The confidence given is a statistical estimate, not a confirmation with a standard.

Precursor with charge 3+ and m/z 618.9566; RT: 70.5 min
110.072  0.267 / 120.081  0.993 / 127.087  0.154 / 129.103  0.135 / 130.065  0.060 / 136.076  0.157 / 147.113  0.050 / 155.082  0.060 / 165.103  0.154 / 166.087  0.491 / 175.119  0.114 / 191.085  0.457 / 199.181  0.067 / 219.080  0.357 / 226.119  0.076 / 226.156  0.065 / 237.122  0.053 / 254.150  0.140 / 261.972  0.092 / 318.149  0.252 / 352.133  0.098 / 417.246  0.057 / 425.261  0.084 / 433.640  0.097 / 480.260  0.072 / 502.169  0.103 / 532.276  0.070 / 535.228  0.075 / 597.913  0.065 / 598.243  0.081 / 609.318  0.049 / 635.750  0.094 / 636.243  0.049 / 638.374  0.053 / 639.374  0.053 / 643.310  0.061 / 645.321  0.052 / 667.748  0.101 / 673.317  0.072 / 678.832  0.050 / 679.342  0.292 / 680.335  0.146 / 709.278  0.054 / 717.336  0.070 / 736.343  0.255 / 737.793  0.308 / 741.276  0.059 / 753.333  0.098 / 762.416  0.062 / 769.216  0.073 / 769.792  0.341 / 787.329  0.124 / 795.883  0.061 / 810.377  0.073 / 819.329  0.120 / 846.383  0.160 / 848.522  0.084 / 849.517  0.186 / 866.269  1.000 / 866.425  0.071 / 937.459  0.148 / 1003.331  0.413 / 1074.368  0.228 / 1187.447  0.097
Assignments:
- 110.072: immonium H
- 120.081: immonium F
- 129.103: a2
- 166.087: y1
- 237.122: y2
- 535.228: int PHNAD
- 643.310: b12^2+
- 678.832: b13^2+
- 736.343: b14^2+
- 753.333: b7
- 866.425: b8
- 937.459: b9
Putative peptide: GVDAC[Carbamidomethyl]HLLAPHNADFAF, very strong
Molecular formula: C83H119N23O24S; Monoisotopic mass: 1853.8519 Da; Bond coverage: 8 of 16; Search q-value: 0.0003; Residues whose order the peaks leave open: G1-L7, P10-N12

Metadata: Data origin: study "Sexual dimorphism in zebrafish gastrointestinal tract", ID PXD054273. The biological source of the sample is Danio rerio. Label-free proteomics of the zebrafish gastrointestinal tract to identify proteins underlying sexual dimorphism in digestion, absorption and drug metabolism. Sample conditions: material: gastrointestinal tract. Protease: trypsin. Instrument: Q Exactive HF (fragmentation by HCD).